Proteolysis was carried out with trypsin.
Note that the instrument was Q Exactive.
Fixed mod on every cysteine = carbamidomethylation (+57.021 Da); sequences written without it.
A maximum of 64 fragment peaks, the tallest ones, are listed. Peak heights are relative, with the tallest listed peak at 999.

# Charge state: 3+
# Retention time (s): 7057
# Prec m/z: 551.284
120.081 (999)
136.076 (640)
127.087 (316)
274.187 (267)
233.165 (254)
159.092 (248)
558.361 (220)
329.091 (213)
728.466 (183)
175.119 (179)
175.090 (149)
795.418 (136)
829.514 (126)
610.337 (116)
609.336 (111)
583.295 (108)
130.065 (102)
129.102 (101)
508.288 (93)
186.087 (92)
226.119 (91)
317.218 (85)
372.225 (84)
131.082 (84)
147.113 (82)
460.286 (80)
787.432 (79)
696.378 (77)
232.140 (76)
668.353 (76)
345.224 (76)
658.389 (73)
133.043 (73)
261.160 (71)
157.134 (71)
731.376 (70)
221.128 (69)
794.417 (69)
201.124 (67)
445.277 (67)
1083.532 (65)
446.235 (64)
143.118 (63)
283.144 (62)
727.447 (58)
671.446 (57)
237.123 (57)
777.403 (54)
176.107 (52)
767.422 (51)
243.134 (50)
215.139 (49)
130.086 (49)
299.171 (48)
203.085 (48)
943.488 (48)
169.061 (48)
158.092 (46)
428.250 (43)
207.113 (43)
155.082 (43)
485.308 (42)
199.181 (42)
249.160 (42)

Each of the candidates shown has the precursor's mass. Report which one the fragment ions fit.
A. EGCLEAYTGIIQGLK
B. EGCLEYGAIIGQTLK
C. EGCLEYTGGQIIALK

A. Matched b and y ion counts: 7 for A, 1 for B and 1 for C.

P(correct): 99%
Fragment matches:
129.102: y1-H2O
130.086: y1-NH3
133.043: C(cam) immonium
136.076: Y immonium
147.113: y1
169.061: b2-H2O
299.171: int(IQG)
317.218: y3
329.091: b3-H2O
428.250: y4-NH3
445.277: y4
558.361: y5
671.446: y6
728.466: y7
829.514: y8
Likely interfering peptide: FLYFSNWLHGDVR (3+, m/z 551.94): y1 175.119, b2 261.160, y2 274.187, y4 446.235, y5 583.295, y6 696.378, y9 1083.532